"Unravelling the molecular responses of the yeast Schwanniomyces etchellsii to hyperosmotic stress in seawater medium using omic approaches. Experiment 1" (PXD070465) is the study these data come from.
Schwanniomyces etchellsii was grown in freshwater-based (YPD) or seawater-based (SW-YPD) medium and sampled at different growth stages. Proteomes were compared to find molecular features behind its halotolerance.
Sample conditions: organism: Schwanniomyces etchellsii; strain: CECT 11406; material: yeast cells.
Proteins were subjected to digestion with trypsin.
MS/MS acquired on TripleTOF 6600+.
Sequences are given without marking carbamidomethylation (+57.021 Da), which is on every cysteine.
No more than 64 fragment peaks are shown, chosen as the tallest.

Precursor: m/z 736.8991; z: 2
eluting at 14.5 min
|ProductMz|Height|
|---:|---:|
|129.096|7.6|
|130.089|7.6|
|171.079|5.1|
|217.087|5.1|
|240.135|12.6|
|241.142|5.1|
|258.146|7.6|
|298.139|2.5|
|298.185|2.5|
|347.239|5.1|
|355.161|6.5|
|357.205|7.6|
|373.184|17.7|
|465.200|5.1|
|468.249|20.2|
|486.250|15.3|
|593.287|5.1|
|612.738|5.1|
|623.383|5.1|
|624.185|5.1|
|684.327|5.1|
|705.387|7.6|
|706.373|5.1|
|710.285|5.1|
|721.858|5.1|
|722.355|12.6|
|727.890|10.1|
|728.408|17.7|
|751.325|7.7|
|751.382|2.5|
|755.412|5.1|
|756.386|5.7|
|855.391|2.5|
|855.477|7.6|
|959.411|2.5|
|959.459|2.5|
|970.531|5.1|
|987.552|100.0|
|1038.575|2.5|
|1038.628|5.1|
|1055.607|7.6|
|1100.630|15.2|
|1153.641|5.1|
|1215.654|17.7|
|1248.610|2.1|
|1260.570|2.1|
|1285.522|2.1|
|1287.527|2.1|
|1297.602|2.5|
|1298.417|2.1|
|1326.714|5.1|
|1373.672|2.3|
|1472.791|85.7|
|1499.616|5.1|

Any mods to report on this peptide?
No reportable modification.

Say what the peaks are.
593.287 = y6, 706.373 = y7, 987.552 = y10, 1100.630 = y11, 1215.654 = y12, 258.146 = b2, 486.250 = b4, 1038.575 = b10, 1326.714 = b13, 970.531 = y10-NH3, 240.135 = b2-H2O, 355.161 = b3-H2O, 468.249 = b4-H2O, 727.890 = parent-H2O++, 1472.791 = parent

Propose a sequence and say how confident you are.
1. EKDIPIALGTSSNK (confidence 0.99)

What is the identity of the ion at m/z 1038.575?
m/z 1038.575, ion b10, the first 10 residues (EKDIPIALGT), charge 1+.

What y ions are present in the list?
y6, y7, y10, y11 and y12.

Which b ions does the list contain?
b2, b4, b10 and b13.